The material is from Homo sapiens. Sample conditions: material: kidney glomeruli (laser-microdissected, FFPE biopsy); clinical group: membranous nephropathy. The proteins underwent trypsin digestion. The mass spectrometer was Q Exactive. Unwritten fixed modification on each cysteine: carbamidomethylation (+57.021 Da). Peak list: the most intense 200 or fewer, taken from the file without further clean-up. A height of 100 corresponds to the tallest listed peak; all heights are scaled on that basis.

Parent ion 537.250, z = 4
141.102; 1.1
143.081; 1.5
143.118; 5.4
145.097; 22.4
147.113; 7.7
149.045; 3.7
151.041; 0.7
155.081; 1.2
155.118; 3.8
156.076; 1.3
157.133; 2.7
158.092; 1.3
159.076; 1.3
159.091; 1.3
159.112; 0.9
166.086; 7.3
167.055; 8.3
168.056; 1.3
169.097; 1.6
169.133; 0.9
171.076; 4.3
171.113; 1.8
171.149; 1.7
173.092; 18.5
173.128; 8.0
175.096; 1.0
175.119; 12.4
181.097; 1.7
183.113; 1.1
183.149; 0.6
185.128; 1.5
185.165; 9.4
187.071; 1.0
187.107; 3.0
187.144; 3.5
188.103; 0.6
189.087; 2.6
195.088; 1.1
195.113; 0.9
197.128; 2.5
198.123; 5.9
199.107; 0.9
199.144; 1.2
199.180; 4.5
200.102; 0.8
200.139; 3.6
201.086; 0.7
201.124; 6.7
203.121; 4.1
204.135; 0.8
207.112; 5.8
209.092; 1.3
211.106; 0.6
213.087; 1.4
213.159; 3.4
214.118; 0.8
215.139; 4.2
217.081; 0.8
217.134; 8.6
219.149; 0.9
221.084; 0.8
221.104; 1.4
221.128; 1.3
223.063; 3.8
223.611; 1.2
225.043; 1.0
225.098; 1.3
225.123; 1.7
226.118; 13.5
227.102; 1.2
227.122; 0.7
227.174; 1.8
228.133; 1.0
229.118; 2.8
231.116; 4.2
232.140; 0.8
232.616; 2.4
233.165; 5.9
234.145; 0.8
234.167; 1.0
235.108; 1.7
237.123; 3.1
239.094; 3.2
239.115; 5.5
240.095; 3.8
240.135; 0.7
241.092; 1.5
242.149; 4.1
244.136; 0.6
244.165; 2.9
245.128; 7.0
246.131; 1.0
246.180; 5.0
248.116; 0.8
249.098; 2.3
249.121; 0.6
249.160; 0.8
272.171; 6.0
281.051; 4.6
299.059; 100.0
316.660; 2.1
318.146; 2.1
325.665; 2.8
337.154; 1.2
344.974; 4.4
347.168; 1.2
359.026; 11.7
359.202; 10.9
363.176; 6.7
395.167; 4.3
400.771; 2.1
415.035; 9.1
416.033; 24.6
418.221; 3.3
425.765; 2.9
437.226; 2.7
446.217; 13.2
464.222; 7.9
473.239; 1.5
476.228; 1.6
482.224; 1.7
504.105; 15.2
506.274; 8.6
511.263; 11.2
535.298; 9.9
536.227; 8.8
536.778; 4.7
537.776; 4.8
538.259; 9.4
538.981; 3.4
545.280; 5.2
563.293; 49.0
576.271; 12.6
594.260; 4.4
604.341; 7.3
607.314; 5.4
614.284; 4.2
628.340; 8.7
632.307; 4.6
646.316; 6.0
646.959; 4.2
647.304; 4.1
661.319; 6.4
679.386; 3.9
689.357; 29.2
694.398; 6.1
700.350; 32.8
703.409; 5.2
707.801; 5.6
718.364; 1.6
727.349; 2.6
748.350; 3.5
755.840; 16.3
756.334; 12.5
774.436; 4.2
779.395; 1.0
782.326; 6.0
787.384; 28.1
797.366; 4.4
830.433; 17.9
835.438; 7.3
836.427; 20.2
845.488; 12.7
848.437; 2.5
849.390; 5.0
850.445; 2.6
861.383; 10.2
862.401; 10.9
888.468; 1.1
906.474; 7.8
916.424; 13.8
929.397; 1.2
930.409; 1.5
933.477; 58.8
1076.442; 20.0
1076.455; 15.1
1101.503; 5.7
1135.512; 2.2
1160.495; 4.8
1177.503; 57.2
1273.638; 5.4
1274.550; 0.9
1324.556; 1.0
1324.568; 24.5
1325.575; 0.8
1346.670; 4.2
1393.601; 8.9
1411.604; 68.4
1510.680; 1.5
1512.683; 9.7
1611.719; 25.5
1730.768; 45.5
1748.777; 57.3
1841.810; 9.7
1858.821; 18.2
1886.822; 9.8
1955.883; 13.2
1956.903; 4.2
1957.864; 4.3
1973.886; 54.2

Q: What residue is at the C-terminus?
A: That is arginine (R).

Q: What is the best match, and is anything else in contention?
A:
1. ATPQHTVSFTCESHGFSPR | 99%

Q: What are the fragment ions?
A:
- 1411.60: y12
- 1748.78: y15
- 1177.50: y10
- 1973.89: y17
- 563.29: y5
- 1730.77: y15-H2O
- 700.35: y6
- 787.38: y7
- 1611.72: y14
- 1324.57: y11
- 145.10: a2
- 173.09: b2
- 1858.82: y16-H2O
- 755.84: y13 2+
- 1076.46: y9
- 916.42: y8
- 226.12: internal-PQ
- 1955.88: y17-H2O
- 175.12: y1
- 359.20: y3
- 1393.60: y12-H2O
- 506.27: y4
- 173.13: internal-TV-CO
- 464.22: internal-TPQH
- 245.13: y4-NH3 2+
- 363.18: internal-PQH
- 201.12: internal-TV
- 272.17: y2
- 198.12: internal-PQ-CO
- 207.11: internal-SF-CO
- 239.12: internal-HT
- 545.28: y5-H2O
- 1956.90: y17-H2O isotope
- 242.15: a3
- 187.11: internal-VS
- 189.09: internal-ES-CO
- 171.11: internal-TP-CO
- 181.10: internal-TP-H2O
- 235.11: internal-SF
- 169.10: internal-VS-H2O
- 930.41: y16-NH3 2+
- 1510.68: y13
- 221.10: internal-HT-H2O
- 221.13: internal-FT-CO
- 158.09: y1-NH3
- 225.10: internal-SH
- 929.40: b17-NH3 2+
- 155.08: b2-H2O
- 183.11: internal-TV-H2O
- 195.09: internal-HG
- 199.11: internal-TP
- 159.11: internal-VS-CO
- 1325.58: y11 isotope
- 217.08: internal-ES
- 227.12: internal-PQ isotope
- 249.12: internal-FT

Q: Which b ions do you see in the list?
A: b2.